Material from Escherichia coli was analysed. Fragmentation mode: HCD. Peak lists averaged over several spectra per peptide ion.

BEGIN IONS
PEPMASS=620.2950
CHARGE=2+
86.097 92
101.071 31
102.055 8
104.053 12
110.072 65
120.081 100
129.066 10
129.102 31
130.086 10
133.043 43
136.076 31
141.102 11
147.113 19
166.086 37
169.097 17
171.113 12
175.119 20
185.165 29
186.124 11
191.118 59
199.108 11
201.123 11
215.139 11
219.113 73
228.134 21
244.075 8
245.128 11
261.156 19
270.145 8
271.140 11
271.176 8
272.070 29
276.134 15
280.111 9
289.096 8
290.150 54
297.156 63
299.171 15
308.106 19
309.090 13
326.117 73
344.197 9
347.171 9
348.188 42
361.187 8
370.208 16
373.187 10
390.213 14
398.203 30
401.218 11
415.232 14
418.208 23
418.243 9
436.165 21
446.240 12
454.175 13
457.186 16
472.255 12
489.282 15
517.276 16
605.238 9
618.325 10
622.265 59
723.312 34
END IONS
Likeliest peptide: AFAAGVTPAQC(+57.02)F
Assignment confidence: almost certain, 99%
Modifications: carbamidomethylation on C11; Calculated monoisotopic mass: 1238.5754 Da; Bonds covered: 9 of 11; From protein: Tryptophan synthase alpha chain (trpA, P0A877); Residues: 71-82; Stretches of unproven order: A1-F2, P8-A9
Marked peaks: 101.071 [Imm-Q] | 120.081 [Imm-F] | 133.043 [Imm-C(cam)] | 166.086 [y1] | 191.118 [a2] | 219.113 [b2] | 228.134 [AGV internal] | 270.145 [TPA internal] | 290.150 [b3] | 297.156 [PAQ internal] | 299.171 [AAGV internal] | 308.106 [y2-H2O] | 326.117 [y2] | 347.171 [FAAG internal] | 361.187 [b4] | 390.213 [a5] | 398.203 [TPAQ internal] | 418.208 [b5] | 436.165 [y3-H2O] | 454.175 [y3] | 457.186 [PAQC(+57.02) internal] | 489.282 [a6] | 517.276 [b6] | 605.238 [y5-NH3] | 618.325 [b7] | 622.265 [y5] | 723.312 [y6]